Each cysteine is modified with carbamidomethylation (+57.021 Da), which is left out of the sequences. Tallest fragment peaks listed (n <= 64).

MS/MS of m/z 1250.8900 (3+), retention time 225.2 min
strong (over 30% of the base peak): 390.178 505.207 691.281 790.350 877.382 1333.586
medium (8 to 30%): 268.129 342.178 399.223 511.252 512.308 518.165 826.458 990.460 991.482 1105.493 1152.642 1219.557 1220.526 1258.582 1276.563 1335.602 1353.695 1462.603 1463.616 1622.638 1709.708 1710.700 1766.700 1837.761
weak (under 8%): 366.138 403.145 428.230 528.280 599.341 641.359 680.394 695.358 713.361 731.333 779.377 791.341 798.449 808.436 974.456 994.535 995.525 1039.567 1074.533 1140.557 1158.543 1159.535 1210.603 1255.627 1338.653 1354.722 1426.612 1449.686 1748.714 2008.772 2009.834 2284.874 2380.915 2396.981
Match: GAWPSTLLSVQNVIDCGNAGSCEGGNDLSVWDYAH at M+1, probability 35% / GAWPSTLLSVQN(+0.98)VIDCGNAGSCEGGNDLSVWDYAH, probability 30% / GAWPSTLLSVQ(+0.98)NVIDCGNAGSCEGGNDLSVWDYAH, probability 15% / GAWPSTLLSVQNVIDCGN(+0.98)AGSCEGGNDLSVWDYAH, probability 10%
Species: Homo sapiens | Measured neutral mass: 3749.648 Da (M+1 peak)
Fragment assignments under the best match: 342.18 VQN internal, 390.18 y3, 399.22 PSTL internal, 505.21 y4, 512.31 PSTLL internal, 599.34 PSTLLS internal, 691.28 y5, 695.36 b7-18, 713.36 b7, 790.35 y6, 798.45 a8, 808.44 b8-18, 826.46 b8, 877.38 y7, 990.46 y8, 994.54 b10-18, 1105.49 y9, 1219.56 y10, 1276.56 y11, 1333.59 y12, 1353.70 b13, 1462.60 y13, 1463.62 y13 isotope, 1622.64 y14, 1709.71 y15, 1710.70 y15 isotope, 1748.71 y16-18, 1766.70 y16, 1837.76 y17, 2008.77 y19, 2396.98 y22

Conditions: Sample source (organism): Homo sapiens. Recorded for this sample: strain: OVISE; material: cultured cells; genotype: ARID1A mutant with tet-inducible wild-type ARID1A; treatment: vehicle (DMSO); time: 96 h; medium: RPMI 1640 with 10% fetal calf serum. Ions fragmented via HCD.